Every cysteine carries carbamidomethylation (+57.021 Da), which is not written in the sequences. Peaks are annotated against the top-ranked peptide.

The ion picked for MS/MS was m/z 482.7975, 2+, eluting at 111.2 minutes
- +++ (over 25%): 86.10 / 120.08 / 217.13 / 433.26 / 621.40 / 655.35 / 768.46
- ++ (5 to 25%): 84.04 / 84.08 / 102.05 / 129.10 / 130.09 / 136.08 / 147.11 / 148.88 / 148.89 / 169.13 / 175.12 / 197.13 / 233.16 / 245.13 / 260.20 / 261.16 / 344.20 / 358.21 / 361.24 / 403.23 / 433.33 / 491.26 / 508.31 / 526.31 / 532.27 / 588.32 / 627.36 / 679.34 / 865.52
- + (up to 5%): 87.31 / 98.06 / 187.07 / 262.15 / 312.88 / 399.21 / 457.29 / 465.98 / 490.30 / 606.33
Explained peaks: {"imm. K-NH3": 84.08, "imm. L/I": 86.10, "imm. F": 120.08, "y1-H2O": 129.10, "y1-NH3": 130.09, "y1": 147.11, "a2": 169.13, "b2": 197.13, "internal-PF-CO": 217.13, "internal-FL-CO": 233.16, "internal-PF": 245.13, "y2": 260.20, "internal-FL": 261.16, "b3": 344.20, "internal-PFL": 358.21, "y3": 361.24, "y7^2+": 433.26, "b4": 457.29, "y4-H2O": 490.30, "y4": 508.31, "internal-PFLFT": 606.33, "y5": 621.40, "y6": 768.46, "y7": 865.52}
Call: VPFLFTIK (99%)
Elemental formula: C50H77N9O10
Precursor mass error: +1.1 ppm
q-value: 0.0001

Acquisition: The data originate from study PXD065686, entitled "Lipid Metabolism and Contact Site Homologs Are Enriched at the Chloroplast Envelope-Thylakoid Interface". Species: Lathyrus oleraceus. Pea chloroplasts were lysed, and membranes were separated on discontinuous then continuous sucrose gradients. Fractions were TCA-precipitated, gel-loaded and digested in-gel with trypsin. Peptides were run by nano-LC-MS/MS on a CSH C18 column with an Orbitrap Eclipse and searched with Mascot. Sample conditions: material: chloroplast membrane fraction; extract: sucrose gradient membrane fraction, in-gel tryptic digest. The protein sample was treated with trypsin for digestion. The instrument in this experiment was Orbitrap Eclipse.